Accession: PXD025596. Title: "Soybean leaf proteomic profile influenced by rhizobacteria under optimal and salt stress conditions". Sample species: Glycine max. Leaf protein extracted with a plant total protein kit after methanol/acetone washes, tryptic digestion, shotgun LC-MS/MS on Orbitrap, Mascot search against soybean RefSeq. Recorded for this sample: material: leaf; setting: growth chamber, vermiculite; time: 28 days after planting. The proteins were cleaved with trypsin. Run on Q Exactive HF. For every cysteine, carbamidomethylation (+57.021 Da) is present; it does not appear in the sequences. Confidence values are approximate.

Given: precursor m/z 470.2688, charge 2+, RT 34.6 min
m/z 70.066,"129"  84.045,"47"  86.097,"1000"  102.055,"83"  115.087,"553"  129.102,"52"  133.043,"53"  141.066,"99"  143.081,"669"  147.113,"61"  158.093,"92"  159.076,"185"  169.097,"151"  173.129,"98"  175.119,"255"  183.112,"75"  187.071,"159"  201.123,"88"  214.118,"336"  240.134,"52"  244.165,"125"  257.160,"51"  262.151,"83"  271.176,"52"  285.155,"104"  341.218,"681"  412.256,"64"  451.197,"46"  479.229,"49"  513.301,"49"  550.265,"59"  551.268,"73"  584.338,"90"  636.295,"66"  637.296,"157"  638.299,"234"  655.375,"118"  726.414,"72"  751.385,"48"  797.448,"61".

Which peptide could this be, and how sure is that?
AAAAAATAPPK (firm, 99%)

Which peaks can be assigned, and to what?
70.07 (immonium P); 115.09 (a2); 129.10 (y1-H2O); 143.08 (b2); 147.11 (y1); 169.10 (int. AP); 214.12 (b3); 244.17 (y2); 257.16 (a4); 285.16 (b4); 341.22 (y3); 412.26 (y4); 513.30 (y5); 584.34 (y6); 655.38 (y7); 726.41 (y8); 797.45 (y9)